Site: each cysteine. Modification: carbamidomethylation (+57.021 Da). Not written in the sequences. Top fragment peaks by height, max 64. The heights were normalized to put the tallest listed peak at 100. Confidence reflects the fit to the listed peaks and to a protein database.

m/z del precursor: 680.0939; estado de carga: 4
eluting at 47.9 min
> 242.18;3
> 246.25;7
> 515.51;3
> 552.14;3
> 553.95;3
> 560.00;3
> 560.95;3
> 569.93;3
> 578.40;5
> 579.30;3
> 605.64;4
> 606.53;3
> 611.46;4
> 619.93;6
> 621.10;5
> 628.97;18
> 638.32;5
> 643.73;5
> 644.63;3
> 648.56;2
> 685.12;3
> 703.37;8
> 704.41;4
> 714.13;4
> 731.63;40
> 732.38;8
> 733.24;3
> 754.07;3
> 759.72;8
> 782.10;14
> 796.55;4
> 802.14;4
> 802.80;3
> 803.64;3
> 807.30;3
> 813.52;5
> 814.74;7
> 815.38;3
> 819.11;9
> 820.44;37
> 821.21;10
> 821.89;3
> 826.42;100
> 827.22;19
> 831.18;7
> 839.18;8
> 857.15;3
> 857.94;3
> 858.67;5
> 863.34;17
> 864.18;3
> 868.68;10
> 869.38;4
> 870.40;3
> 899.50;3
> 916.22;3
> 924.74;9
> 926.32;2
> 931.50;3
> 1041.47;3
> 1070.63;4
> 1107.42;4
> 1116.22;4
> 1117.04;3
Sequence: LQAEHYQGNNTFGIDVVKGDVADVK
Reliability: 0.99
Lower-ranked matches: none close
Mods: none; Monoisotopic mass: 2716.3457 Da; Explained intensity: 54%; Bonds covered: 8 of 24; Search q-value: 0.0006; Source protein: CCT-beta (TCDM_04540, V5BL37); Taxon: Trypanosoma cruzi; Precursor neutral mass: 2716.346 Da; Stretches of unproven order: L1-Q2, A3-E4, H5-Q7, G8-N9, F12-K18, G19-D23, V24-K25
Peaks accounted for: 242.18 b2, 246.25 y2, 628.97 b11 2+, 703.37 y7, 704.41 y7 isotope, 731.63 y14 2+, 759.72 y21 3+, 782.10 y15 2+, 819.11 b23-H2O 3+ or b23-NH3 3+, 820.44 y23-H2O 3+ or y23-NH3 3+, 826.42 y23 3+, 839.18 y16 2+, 924.74 y18 2+, 1041.47 b9

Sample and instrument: The sample was obtained from Trypanosoma cruzi Dm28c. The protease here was trypsin. Instrument | LTQ Orbitrap XL ETD. Expect fragment mass errors of up to 0.5 m/z.